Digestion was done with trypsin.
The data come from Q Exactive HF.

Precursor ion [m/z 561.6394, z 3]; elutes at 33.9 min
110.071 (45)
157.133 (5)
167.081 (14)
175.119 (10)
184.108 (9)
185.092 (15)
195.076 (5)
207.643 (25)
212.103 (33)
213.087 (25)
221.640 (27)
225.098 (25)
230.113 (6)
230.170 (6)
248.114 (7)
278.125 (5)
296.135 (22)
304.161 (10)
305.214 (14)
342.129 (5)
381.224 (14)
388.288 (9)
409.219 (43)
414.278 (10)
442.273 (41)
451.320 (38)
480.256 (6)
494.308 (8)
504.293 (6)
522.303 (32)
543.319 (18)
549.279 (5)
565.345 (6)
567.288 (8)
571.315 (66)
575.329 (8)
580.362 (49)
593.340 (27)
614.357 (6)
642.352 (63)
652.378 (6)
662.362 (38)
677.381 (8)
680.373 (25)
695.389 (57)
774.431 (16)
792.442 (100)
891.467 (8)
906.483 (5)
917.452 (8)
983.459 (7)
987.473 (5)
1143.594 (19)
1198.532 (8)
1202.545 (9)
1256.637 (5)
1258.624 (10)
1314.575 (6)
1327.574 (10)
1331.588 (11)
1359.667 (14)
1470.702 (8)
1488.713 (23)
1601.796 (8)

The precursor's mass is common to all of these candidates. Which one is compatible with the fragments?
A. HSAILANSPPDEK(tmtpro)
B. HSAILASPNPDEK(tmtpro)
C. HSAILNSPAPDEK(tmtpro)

HSAILASPNPDEK(tmtpro), option B. b and y ion matches: 10 for A, 12 for B and 9 for C.

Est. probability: 99%
Fragment ions:
y4 792.442
y3 695.389
y2 580.362
Imm-H 110.071
b4 409.219
y1 451.320
b7-H2O 662.362
internal-PN 212.103
b5 522.303
b6 593.340
b2 225.098
b7 680.373
internal-PD 213.087
b3 296.135
y8-H2O 1143.594
y4-H2O 774.431
internal-SP 185.092
internal-SP-H2O 167.081
cleaved tag 305.214
a4 381.224
internal-PN-CO 184.108
b9 891.467
a5 494.308
b6-H2O 575.329
y3-H2O 677.381
b5-H2O 504.293
a6 565.345
a7 652.378
internal-PDE 342.129
b3-H2O 278.125
y5 906.483